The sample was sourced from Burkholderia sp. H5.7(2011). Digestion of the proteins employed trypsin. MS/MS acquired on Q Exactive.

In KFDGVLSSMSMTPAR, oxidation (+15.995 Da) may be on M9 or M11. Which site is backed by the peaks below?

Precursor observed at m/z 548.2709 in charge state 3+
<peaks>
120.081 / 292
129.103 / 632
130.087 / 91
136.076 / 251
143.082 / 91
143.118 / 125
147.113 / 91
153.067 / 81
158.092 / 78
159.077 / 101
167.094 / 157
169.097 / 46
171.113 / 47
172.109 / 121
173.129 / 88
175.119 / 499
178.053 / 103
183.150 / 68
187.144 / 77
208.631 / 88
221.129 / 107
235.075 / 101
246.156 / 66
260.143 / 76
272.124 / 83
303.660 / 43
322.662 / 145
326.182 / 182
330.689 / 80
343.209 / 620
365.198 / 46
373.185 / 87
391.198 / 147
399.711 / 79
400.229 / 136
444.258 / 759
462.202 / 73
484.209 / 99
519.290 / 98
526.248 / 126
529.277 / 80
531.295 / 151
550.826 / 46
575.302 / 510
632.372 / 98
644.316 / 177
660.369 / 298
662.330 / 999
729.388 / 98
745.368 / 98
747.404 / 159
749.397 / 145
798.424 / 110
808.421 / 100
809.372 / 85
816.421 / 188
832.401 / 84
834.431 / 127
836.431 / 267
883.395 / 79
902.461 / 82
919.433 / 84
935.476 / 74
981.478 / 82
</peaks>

The modification is assigned to M9: KFDGVLSSM[Oxidation]SMTPAR. On the basis of y5 at 575.302, y6 at 662.330 and b9 at 981.478, the site that fits is M9, not M11.

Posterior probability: 0.99
Assignments: 120.081 immonium F, 158.092 y1-NH3, 169.097 internal-PA, 172.109 y3++, 175.119 y1, 235.075 internal-SM[Oxidation], 246.156 y2, 272.124 internal-DGV, 322.662 y6-H2O++, 326.182 y3-NH3, 330.689 b6++, 343.209 y3, 365.198 b7-H2O++, 373.185 b3-H2O, 391.198 b3, 444.258 y4, 526.248 b10-NH3++, 529.277 b5-H2O, 575.302 y5, 644.316 y6-H2O, 660.369 b6, 662.330 y6, 729.388 b7-H2O, 745.368 y7-CH4SO, 747.404 b7, 809.372 y7, 816.421 b8-H2O, 832.401 y8-CH4SO, 834.431 b8, 919.433 y9-CH4SO, 981.478 b9